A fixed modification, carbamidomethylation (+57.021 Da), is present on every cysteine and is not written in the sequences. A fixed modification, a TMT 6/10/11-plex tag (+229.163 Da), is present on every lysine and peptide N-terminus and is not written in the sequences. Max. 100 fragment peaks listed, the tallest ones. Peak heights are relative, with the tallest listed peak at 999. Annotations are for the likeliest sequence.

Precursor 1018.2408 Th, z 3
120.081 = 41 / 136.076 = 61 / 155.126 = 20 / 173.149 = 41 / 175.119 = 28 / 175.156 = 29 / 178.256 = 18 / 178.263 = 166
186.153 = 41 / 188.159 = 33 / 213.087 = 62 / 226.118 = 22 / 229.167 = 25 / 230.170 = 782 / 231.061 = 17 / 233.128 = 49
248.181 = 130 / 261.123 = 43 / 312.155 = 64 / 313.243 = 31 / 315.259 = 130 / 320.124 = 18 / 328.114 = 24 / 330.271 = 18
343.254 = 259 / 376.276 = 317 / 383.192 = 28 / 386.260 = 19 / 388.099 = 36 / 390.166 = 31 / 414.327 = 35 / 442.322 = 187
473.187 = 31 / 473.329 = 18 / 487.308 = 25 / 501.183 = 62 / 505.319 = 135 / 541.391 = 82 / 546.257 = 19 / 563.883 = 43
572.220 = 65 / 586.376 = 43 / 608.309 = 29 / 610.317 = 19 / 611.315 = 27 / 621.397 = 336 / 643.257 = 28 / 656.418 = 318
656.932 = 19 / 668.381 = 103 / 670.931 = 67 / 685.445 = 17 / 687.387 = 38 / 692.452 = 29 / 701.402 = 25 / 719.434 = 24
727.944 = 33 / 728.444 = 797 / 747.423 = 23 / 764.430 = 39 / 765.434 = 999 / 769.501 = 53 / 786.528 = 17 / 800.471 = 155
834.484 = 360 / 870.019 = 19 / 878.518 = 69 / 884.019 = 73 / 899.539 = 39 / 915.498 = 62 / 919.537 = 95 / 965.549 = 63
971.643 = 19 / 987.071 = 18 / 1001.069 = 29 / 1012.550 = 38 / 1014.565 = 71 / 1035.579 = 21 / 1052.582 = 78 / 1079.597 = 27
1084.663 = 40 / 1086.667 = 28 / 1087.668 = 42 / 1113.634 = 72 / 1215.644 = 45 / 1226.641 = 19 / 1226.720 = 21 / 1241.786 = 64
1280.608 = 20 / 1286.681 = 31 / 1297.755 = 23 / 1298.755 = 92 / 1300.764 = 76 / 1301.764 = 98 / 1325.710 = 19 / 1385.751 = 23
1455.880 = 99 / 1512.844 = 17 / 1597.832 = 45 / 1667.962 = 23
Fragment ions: 376.276 y1 | 505.319 y2 | 668.381 y3 | 765.434 y4 | 878.518 y5 | 965.549 y6 | 1052.582 y7 | 1215.644 y8 | 1286.681 y9 | 1385.751 y10 | 1597.832 y12 | 343.254 b1 | 442.322 b2 | 541.391 b3 | 656.418 b4 | 769.501 b5 | 563.883 b6^2 | 1241.786 b7 | 621.397 b7^2 | 670.931 b8^2 | 1455.880 b9 | 728.444 b9^2 | 1667.962 b11 | 834.484 b11^2 | 884.019 b12^2 | 919.537 b13^2 | 1001.069 b14^2 | 487.308 y2-H2O | 747.423 y4-H2O | 719.434 b9-H2O^2 | 1035.579 b15-H2O^2 | 1079.597 b16-NH3^2 | 315.259 a1 | 414.327 a2 | 213.087 internal DP | 233.128 internal PY-CO | 261.123 internal PY | 312.155 internal VDP | 328.114 internal DPD | 383.192 internal PDVA | 390.166 internal PYE | 546.257 internal PDVAY | 586.376 internal DLK | 685.445 internal VDLK | 687.387 internal KDVD | 701.402 internal DLKD | 136.076 Y immonium | 230.170 cleaved tag
Best candidate: LVVDLKDVDPDVAYSSIPYEK
P(correct): 99%
Modifications: only the fixed ones
Theoretical neutral mass: 3051.6989 Da
Matched intensity: 75%

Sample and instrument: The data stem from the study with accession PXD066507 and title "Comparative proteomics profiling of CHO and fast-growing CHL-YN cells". The sample under study is from Cricetulus griseus. Conditions of this sample: tmt channels: CHO-K1-IgG cells, CHL-YN-IgG cells, lung tissue (triplicates); fraction: 12. The peptides come from proteins digested with trypsin. Instrument: Orbitrap Fusion Lumos; fragmentation: HCD.